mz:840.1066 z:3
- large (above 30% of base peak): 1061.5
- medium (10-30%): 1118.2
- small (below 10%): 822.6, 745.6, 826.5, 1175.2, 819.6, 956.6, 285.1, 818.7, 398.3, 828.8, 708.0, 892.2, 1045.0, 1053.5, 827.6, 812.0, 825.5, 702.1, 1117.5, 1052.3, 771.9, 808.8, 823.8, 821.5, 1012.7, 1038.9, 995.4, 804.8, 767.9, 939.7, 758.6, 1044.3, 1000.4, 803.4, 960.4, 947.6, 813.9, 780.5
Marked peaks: y18++ at 1061.5; b2+ at 285.1; b3+ at 398.3; y17++ at 1012.7; y13++ at 767.9; b18++ at 1044.3
Plausible peptides:
#1 (cam)-INLPIQTFSALNFRETSPEQR (unlikely)

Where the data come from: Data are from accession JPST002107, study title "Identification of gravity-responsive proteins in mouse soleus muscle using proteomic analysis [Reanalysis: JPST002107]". Sample species: Mus musculus. Recorded for this sample: strain: C57BL/6J; material: soleus muscle; treatment: hypergravity. Protein digestion was performed with trypsin. Spectra were acquired on LTQ Orbitrap Elite. MS2 resolution: low (0.5 m/z tolerance).